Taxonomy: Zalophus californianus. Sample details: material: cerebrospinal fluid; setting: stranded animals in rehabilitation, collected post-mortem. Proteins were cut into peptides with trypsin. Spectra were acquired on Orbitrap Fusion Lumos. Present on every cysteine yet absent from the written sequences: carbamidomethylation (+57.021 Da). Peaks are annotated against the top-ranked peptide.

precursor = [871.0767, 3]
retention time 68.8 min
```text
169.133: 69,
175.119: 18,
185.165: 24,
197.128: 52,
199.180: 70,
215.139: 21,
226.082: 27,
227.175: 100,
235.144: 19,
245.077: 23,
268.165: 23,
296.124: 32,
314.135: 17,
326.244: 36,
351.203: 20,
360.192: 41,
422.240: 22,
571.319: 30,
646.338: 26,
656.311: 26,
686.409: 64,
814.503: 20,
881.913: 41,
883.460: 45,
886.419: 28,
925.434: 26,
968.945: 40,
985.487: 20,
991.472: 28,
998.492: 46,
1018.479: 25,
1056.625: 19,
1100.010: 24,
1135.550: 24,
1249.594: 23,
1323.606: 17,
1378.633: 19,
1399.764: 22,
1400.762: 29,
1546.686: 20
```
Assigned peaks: 351.203 [y3] | 422.240 [y4] | 883.460 [y9] | 998.492 [y10] | 1135.550 [y11] | 1249.594 [y12] | 1378.633 [y13] | 881.913 [y16^2] | 925.434 [y17^2] | 968.945 [y18^2] | 1018.479 [y19^2] | 1100.010 [y20^2] | 314.135 [b3] | 296.124 [b3-H2O] | 360.192 [int. PVY]
Candidate: DTPVYVSSPTWENHN(deam)GVFSAAGFK
Chance of being right: 98%
Chemical formula: C119H167N29O38 | Calculated monoisotopic mass: 2610.2027 Da | Matched intensity: 35% | Species: Zalophus californianus